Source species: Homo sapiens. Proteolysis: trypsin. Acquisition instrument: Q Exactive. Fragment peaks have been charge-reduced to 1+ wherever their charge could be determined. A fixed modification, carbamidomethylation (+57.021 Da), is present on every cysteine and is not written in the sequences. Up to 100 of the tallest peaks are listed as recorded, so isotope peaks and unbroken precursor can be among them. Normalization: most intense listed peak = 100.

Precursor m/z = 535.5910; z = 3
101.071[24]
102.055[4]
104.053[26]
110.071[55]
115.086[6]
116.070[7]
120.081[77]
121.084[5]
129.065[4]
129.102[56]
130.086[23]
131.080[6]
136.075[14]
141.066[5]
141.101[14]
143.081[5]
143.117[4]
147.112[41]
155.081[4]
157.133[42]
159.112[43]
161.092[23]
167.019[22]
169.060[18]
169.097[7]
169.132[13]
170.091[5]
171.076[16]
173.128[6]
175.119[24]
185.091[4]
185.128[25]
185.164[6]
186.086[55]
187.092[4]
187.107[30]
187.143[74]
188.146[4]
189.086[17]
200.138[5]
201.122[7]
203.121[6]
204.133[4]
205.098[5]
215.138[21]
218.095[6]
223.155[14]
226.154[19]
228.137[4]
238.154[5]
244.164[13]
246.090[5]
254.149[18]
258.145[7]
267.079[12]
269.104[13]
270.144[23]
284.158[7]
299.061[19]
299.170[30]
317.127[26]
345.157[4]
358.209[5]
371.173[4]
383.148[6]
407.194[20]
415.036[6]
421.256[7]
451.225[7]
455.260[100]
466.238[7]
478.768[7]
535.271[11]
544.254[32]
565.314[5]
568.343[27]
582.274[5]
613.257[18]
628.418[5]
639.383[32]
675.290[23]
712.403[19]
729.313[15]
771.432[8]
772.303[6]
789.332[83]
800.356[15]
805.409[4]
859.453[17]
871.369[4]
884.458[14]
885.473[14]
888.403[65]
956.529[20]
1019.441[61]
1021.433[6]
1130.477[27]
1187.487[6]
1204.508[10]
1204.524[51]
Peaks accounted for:
147.112  y1+ +K
407.194  y3+ +ME
544.254  y4+ +H
675.290  y5+ +M
789.332  y6+ +N
888.403  y7+ +V
1019.441  y8+ +M
1204.524  y10+ +GQ
187.107  b2+ +VS
129.102  y1-H2O+
130.086  y1-NH3+
258.145  y2-H2O+
772.303  y6-NH3+
871.369  y7-NH3+
1130.477  y9-NH3+
1187.487  y10-NH3+
169.097  b2-H2O+
270.144  b3-H2O+
159.112  a2+
299.170  int. LGQ
317.127  int. GQM
345.157  int. MVN
383.148  int. NMH
101.071  Q immonium
102.055  E immonium
104.053  M immonium
110.071  H immonium
Candidates, best first:
#1 VSTLGQMVNMHMEK (0.99)
Modifications: none | Chemical formula: C66H113N19O21S3 | Calculated mass: 1603.7521 Da | Source protein: ABI gene family member 3 (ABI3, Q9P2A4)